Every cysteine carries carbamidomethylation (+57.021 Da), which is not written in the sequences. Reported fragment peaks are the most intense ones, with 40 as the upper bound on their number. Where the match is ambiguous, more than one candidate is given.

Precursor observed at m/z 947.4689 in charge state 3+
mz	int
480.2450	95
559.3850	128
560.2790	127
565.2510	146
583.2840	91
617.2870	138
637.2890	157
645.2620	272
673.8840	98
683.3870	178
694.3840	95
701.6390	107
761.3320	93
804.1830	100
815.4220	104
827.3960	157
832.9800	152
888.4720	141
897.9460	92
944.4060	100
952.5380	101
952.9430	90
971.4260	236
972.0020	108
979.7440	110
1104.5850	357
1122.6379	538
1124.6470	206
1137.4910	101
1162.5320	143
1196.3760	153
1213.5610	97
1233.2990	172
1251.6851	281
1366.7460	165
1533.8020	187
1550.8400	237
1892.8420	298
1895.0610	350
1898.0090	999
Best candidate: YGGGFYSTQDTIN[+0.9840]AIEGLTEYSLLVK
Confidence in the match: 55%
Peak annotations: y5 = 559.3850, b6 = 645.2620, y12-H2O 2+ = 673.8840, y8 = 952.5380, y10 = 1122.6379, y11 = 1251.6851, y14-NH3 = 1533.8020, y14 = 1550.8400

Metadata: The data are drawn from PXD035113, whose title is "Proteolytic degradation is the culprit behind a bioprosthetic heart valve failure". Biological source: Homo sapiens. Proteins were cut into peptides with trypsin. Run on maXis.